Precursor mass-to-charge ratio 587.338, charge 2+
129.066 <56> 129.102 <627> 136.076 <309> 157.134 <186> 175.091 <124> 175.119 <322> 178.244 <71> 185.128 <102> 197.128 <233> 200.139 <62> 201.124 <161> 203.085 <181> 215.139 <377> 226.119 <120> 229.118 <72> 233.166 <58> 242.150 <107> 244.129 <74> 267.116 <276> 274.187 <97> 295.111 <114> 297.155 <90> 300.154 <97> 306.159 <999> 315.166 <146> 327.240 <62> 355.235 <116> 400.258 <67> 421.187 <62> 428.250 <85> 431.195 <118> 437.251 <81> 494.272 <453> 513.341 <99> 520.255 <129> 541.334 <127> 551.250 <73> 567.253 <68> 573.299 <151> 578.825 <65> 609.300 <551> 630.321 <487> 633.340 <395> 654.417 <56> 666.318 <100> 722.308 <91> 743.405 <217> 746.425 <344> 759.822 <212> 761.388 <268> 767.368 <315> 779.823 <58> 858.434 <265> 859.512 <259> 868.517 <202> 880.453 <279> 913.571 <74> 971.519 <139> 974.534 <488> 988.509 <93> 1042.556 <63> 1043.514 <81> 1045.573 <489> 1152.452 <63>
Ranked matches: {"KADLILVDMR": "99%"}
Mods: none
Chemical formula: C51H92N14O15S
Share of listed intensity explained: 37%
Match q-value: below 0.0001
Measured neutral mass: 1172.661 Da
Residues the ladder does not order: none
Assignments: 306.159 y2 | 1045.573 y9 | 974.534 y8 | 633.340 y5 | 746.425 y6 | 175.119 y1 | 859.512 y7 | 868.517 b8 | 315.166 b3 | 520.255 y4 | 541.334 b5 | 513.341 a5 | 300.154 int(ADL) | 297.155 b3-18 | 428.250 b4 | 400.258 a4 | 578.825 parent-17^2 | 421.187 y3 | 200.139 b2 | 654.417 b6
Probably mixed in: MYITVNYDR (2+), giving 295.111 b2 | 567.253 y4 | 666.318 y5 | 767.368 y6 | 880.453 y7 | 1043.514 y8

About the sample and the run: Species sampled: Moorella thermoacetica ATCC 39073. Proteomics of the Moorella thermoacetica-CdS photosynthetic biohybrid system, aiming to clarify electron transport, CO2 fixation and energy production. Conditions of this sample: strain: ATCC 39073. Protease used: trypsin. Instrument: Orbitrap Fusion Lumos, HCD.